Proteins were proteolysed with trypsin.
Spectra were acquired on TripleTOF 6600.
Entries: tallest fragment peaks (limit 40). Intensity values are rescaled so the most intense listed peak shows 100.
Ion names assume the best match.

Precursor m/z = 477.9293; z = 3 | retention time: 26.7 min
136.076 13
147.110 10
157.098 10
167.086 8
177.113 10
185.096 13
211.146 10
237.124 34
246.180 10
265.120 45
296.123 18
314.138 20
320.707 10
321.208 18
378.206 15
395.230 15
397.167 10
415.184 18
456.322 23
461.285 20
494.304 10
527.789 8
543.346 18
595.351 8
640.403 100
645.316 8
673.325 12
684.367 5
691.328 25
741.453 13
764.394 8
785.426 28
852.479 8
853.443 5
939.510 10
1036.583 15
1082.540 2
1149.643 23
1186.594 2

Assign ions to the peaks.
y1 +K	147.110
y2 +V	246.180
y4 +PL	456.322
y5 +S	543.346
y6 +P	640.403
y6^2+	320.707
y7 +T	741.453
y10^2+ +PSE	527.789
b2 +TY	265.120
b3 +L	378.206
b6 +PSE	691.328
b11	1186.594
y8-18	852.479
y9-18	939.510
y10-18	1036.583
y11-18	1149.643
b6-18	673.325
a2	237.124
internal LP	211.146
internal PSPL	395.230
internal PSET	415.184
Y immonium	136.076

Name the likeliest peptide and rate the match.
TYLPSETPSPLVK
Probability correct: 99%

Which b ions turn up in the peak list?
b2, b3, b6 and b11.